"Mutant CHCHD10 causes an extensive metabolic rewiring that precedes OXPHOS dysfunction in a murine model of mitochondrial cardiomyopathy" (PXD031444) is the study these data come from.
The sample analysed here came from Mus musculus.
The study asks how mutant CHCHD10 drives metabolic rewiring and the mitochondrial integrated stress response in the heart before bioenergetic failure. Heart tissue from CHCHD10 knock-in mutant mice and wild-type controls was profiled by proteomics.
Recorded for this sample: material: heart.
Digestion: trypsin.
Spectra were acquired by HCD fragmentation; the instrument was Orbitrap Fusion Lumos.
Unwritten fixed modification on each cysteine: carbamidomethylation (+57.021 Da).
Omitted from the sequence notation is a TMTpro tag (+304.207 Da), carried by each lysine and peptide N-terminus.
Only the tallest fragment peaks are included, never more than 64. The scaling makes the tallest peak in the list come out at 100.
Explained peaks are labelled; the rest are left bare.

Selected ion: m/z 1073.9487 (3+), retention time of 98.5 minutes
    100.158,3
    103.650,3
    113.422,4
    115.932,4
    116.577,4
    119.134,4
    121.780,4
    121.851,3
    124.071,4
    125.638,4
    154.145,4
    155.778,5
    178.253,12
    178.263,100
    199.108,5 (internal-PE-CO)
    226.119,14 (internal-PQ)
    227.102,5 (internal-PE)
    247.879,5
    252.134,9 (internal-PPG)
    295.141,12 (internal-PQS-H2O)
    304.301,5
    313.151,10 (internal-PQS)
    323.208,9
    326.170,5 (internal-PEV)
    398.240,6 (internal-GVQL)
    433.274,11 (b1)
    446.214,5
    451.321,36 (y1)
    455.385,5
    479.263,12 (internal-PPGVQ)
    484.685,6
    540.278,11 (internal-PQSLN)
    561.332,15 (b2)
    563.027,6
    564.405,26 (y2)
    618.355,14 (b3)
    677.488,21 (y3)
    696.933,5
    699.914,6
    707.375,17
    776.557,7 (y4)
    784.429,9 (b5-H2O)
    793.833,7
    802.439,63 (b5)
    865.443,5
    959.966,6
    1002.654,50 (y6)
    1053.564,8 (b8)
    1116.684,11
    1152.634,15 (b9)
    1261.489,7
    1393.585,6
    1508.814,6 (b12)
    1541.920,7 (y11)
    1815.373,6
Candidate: QQGPSPPGVQLDVAPQSLNPEVLLK
Certainty: 99%
PTMs: only the fixed ones | Elemental formula: C132[13C]14H241N33[15N]4O43 | Theoretical neutral mass: 3218.8160 Da | Mass error: +2.6 ppm | Backbone bonds with an ion: 13 of 24 | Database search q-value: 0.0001 | Source protein: Bcl-2-like protein 13 (Bcl2l13, P59017) | Protein's organism: Mus musculus | Measured neutral mass: 3218.824 Da | Stretches of unproven order: P4-S5, P6-G8, Q10-D12, V13-A14, P15-N19, P20-E21